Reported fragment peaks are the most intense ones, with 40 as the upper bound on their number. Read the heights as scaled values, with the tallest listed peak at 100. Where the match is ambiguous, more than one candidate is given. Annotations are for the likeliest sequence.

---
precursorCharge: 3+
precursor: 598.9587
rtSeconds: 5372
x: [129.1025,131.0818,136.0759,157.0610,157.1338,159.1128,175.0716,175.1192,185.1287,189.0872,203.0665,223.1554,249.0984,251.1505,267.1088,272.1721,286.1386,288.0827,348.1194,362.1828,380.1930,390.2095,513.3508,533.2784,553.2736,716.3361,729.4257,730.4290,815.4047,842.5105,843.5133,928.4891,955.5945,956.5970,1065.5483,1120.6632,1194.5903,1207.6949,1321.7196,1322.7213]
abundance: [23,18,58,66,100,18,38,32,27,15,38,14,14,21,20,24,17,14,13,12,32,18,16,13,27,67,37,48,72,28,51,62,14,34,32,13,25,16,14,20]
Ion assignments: {"175.12": "y1 +R", "390.21": "y3 +SQ", "553.27": "y4 +Y", "716.34": "y5 +Y", "815.40": "y6 +V", "928.49": "y7 +L", "1065.55": "y8 +H", "533.28": "y8^2", "1194.59": "y9 +E", "203.07": "b2 +SD", "175.07": "a2", "286.14": "internal DGL", "288.08": "internal DDG", "362.18": "internal IEH-H2O", "380.19": "internal IEH", "136.08": "imm Y"}
Interpretation: SDDGLIEHLVYYSQR [near certain, 99%]
Formula: C79H119N21O27
Precursor mass error: -2.3 ppm
Bonds covered: 9 of 14
Observed mass: 1793.854 Da

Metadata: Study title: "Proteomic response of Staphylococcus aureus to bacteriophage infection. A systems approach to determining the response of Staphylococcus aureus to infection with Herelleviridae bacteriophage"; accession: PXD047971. The biological material was derived from Staphylococcus aureus. Recorded for this sample: strain: SA191REV (sequence type 239); material: cells; medium: LB. Protease used: trypsin. The mass spectrometer was Q Exactive HF.